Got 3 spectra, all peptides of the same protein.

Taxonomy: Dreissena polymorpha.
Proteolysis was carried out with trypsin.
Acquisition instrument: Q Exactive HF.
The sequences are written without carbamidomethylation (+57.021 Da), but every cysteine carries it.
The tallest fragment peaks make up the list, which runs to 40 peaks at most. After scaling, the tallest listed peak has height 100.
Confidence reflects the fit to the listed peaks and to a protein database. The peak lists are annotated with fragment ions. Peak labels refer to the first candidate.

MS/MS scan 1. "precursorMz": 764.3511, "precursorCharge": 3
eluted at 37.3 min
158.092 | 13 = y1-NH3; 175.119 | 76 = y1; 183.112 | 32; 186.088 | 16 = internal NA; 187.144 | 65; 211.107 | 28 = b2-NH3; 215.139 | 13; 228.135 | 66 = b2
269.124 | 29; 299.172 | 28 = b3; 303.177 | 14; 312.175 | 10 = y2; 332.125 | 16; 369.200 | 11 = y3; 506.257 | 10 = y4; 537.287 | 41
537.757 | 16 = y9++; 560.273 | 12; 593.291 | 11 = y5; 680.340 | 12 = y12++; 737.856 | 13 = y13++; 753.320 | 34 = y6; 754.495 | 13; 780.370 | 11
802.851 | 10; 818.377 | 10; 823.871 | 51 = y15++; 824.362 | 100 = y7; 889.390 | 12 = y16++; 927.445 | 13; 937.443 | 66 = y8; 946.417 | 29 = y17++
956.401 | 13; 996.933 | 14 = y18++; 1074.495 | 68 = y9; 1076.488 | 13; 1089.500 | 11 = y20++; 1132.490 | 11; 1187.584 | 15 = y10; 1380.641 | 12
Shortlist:
- INATNMGDDTALHLACSHGHR (0.99)

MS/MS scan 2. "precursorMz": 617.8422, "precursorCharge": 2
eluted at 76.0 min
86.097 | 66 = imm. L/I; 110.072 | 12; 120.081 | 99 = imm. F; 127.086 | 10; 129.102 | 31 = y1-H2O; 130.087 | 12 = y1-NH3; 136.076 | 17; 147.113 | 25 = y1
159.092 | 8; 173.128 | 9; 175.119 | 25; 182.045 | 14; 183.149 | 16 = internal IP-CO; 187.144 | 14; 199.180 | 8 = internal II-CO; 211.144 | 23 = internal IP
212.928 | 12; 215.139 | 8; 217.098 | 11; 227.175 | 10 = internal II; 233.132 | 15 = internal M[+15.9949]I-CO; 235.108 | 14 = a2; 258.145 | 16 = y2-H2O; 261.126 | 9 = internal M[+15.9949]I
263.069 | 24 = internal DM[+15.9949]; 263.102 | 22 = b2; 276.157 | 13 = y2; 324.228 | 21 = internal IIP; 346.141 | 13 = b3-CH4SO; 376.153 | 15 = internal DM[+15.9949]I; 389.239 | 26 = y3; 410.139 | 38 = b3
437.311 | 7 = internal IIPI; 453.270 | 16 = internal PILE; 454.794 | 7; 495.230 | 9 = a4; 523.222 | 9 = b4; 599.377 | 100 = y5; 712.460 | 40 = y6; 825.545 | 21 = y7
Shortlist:
- FDM[+15.9949]IIPILEK (0.99)

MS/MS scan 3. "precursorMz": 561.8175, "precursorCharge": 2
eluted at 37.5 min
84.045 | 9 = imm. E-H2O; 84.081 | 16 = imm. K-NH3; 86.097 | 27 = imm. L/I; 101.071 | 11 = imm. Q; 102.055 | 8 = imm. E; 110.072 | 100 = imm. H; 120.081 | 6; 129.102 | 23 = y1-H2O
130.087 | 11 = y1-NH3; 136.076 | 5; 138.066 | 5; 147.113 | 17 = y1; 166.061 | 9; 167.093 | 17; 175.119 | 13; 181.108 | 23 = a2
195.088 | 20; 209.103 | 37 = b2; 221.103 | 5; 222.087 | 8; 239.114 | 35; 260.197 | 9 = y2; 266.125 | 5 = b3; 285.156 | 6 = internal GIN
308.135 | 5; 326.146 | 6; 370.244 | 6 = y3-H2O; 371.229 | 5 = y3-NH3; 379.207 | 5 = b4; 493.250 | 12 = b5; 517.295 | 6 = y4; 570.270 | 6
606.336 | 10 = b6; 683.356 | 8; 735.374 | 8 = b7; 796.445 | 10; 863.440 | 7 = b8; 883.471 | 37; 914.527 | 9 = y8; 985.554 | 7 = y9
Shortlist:
- HAGINIEQLK (0.99)
Likely interfering peptide: THSLLMTYR (2+), giving y1 175.119, b2 239.114, b3 326.146, y4 570.270, b6 683.356, y7 883.471

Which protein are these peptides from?
Protein kinase domain-containing protein (DPMN_108067, A0A9D4K8C6).

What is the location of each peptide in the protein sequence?
INATNMGDDTALHLACSHGHR (60-80), HAGINIEQLK (184-193), FDMIIPILEK (436-445).

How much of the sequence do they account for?
41 of 445 amino acid residues (9%).